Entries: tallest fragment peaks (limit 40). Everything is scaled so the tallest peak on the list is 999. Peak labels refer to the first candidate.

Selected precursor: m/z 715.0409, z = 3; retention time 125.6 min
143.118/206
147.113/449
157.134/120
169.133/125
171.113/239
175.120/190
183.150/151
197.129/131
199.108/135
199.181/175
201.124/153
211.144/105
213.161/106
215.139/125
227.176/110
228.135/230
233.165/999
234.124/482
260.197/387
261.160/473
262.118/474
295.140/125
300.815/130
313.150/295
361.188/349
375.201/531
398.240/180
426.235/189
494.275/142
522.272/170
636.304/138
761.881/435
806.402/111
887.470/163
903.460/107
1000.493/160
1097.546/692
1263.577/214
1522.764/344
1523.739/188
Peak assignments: y1 (147.113); y2 (260.197); y5 (636.304); y7 (806.402); y8 (1000.493); y9 (1097.546); y13 (1522.764); y13(2+) (761.881); b2 (261.160); b3 (375.201); b4 (522.272); a2 (233.165); a4 (494.275); AV-CO internal (143.118); VP-CO internal (169.133); AV internal (171.113); LP-CO internal (183.150); VP internal (197.129); PT internal (199.108); VT internal (201.124); LP internal (211.144); IN internal (228.135); NF-CO internal (234.124); NF internal (262.118); PTN-H2O internal (295.140); PTN internal (313.150); NFV internal (361.188); PTNL internal (426.235)
Leading candidate: FINFVPTNLPH(cam)AVTC(cam)DIK (0.90)
Mods: carbamidomethylation on H11 and carbamidomethylation on C15
Molecular formula: C98H151N25O27S
Share of listed intensity explained: 82%
Order not shown by the fragments: F1-I2, P6-L9, A12-V13, T14-D16

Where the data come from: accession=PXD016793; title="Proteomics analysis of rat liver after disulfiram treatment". The sample originates from Rattus norvegicus. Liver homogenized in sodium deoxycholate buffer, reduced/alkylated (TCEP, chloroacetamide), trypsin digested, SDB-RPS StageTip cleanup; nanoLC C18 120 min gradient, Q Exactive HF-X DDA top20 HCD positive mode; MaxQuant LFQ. The sample: strain: Sprague-Dawley; material: liver; treatment: none (standard diet alone); dose: 0 mg/kg body weight; medium: standard diet; time: 12 weeks. The protease here was trypsin. The data were collected using HCD fragmentation.